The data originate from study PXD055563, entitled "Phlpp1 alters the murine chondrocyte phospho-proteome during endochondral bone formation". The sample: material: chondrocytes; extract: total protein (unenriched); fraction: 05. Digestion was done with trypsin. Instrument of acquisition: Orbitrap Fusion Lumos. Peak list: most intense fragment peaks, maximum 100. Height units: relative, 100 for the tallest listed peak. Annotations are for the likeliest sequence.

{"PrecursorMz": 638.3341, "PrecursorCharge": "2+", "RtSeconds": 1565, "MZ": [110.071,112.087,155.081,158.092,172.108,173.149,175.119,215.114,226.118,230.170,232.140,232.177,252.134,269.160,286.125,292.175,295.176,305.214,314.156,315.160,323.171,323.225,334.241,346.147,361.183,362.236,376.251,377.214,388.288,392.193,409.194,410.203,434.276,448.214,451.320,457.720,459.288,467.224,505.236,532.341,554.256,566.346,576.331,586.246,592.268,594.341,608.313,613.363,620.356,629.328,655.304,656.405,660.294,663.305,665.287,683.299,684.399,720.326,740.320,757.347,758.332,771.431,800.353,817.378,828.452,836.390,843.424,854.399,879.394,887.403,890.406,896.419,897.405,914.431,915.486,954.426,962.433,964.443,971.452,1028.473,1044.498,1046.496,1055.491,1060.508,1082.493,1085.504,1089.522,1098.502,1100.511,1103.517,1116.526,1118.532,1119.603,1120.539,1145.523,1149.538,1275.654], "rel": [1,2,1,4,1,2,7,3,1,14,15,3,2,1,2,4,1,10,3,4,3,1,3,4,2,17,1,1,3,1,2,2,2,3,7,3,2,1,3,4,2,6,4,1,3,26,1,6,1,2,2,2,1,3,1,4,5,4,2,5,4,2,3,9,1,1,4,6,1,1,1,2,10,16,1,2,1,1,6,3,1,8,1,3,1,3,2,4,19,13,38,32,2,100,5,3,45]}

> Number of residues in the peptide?
It has 11 residues.

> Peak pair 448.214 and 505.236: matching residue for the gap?
Difference 57.022, in line with glycine (G) (residue mass 57.021).

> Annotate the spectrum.
112.09	Imm-R-NH3
158.09	y1-NH3+
175.12	y1+
215.11	y2-NH3+
226.12	internal PGA
232.14	y2+
252.13	internal PPG
305.21	cleaved tag
323.17	internal PPGA
334.24	a1+
361.18	y3+
362.24	b1+
409.19	y9++
410.20	internal PPGAS
448.21	y4+
457.72	y10++
459.29	b2+
467.22	internal PPGASG
505.24	y5+
592.27	y6+
613.36	b4+
629.33	precursor-H2O++
656.41	a5+
663.31	y7+
684.40	b5+
720.33	y8+
771.43	b6+
800.35	y9-NH3+
817.38	y9+
828.45	b7+
896.42	y10-H2O+
897.41	y10-NH3+
914.43	y10+
915.49	b8+
1275.65	precursor+

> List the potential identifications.
[+304.2071]-GPPGASGSEGR
Certainty: confident